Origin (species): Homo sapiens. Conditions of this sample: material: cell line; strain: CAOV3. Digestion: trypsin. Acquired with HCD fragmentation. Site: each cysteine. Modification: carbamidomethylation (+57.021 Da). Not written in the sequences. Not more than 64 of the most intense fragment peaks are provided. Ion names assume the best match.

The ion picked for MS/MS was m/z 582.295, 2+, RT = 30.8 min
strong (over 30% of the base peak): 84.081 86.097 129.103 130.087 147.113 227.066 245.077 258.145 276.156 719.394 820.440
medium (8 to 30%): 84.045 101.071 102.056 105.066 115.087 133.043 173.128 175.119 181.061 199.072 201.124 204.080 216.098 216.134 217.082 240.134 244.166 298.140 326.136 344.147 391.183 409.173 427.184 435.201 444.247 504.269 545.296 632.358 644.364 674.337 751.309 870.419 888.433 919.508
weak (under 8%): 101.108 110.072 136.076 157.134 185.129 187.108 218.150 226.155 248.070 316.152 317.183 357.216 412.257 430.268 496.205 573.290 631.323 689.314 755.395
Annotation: 84.045 is imm E-H2O, 84.081 is imm K-NH3, 86.097 is imm L/I, 101.108 is imm K, 102.056 is a1, 129.103 is y1-H2O, 130.087 is y1-NH3, 147.113 is y1, 173.128 is internal-VT-CO, 201.124 is internal-VT, 216.134 is internal-SK, 217.082 is a2, 227.066 is b2-H2O, 245.077 is b2, 258.145 is y2-H2O, 276.156 is y2, 316.152 is a3, 317.183 is internal-TSK, 326.136 is b3-H2O, 344.147 is b3, 357.216 is internal-KLD, 391.183 is y3, 427.184 is b4-H2O, 430.268 is internal-TSKL, 444.247 is internal-SKLD, 504.269 is y4, 573.290 is precursor-H2O^2, 632.358 is y5, 719.394 is y6, 755.395 is b7-H2O, 820.440 is y7, 870.419 is b8-H2O, 888.433 is b8, 919.508 is y8
Interpretation: EDVTSKLDEK, 0.99
Molecular formula: C48H82N12O21
Theoretical neutral mass: 1162.5717 Da
Share of listed intensity explained: 74%
Backbone bonds with an ion: 8 of 9
Precursor neutral mass: 1162.575 Da
Residues the ladder does not order: E1-D2